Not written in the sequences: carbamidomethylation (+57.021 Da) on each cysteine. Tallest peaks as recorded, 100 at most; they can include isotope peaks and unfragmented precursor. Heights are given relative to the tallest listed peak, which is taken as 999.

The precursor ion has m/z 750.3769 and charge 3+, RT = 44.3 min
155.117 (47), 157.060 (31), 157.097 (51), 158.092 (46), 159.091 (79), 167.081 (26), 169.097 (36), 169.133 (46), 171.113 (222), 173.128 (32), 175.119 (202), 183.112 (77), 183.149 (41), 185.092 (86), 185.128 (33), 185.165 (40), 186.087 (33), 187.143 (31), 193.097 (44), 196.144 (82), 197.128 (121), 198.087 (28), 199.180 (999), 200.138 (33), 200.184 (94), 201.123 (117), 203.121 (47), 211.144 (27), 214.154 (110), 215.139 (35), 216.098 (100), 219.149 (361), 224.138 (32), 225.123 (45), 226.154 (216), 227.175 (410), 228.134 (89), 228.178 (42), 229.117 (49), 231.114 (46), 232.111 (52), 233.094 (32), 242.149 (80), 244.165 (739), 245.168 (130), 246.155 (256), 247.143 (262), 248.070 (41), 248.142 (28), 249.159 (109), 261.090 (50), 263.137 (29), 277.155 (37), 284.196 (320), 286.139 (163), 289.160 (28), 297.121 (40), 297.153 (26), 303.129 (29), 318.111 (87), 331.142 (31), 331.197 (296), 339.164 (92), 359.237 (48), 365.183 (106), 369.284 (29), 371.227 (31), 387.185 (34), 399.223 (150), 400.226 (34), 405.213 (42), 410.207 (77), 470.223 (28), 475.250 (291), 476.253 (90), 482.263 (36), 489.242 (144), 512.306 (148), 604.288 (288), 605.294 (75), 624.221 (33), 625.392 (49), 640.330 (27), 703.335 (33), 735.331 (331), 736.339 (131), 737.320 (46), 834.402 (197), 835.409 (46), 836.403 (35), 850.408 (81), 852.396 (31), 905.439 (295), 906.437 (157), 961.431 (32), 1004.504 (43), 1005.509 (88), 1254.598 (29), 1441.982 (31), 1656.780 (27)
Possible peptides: {"IIGIDLGTTNSCVAVMEGSSPK": "99%"}
Modifications: only the fixed ones; Molecular formula: C94H161N25O34S2; Calculated monoisotopic mass: 2248.1079 Da; Precursor error: +0.4 ppm; Backbone bonds with an ion: 12 of 21; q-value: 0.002; Protein: Chaperone protein DnaK (dnaK, A0ABX6EHL0)
Fragment ions: 244.165 (y2), 331.197 (y3), 475.250 (y5), 604.288 (y6), 735.331 (y7), 834.402 (y8), 905.439 (y9), 1004.504 (y10), 227.175 (b2), 284.196 (b3), 512.306 (b5), 625.392 (b6), 226.154 (y2-H2O), 157.097 (y3-H2O++), 199.180 (a2), 167.081 (int(SP-H2O)), 171.113 (int(IG)), 185.092 (int(SP)), 198.087 (int(TN-H2O)), 201.123 (int(ID-CO)), 203.121 (int(VM-CO)), 216.098 (int(TN)), 229.117 (int(ID)), 231.114 (int(VM)), 233.094 (int(ME-CO)), 248.070 (int(SC)), 261.090 (int(ME)), 286.139 (int(GID)), 303.129 (int(TNS)), 318.111 (int(MEG)), 331.142 (int(CVA)), 387.185 (int(DLGT)), 399.223 (int(IGID)), 200.184 (a2 13C), 228.178 (b2 13C), 245.168 (y2 13C), 400.226 (int(IGID) 13C), 476.253 (y5 13C), 605.294 (y6 13C), 736.339 (y7 13C), 835.409 (y8 13C), 906.437 (y9 13C)

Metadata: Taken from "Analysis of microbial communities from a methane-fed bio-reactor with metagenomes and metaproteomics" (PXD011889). Digestion protease: trypsin. Peptides were fragmented with HCD and the spectra were recorded on Q Exactive Plus.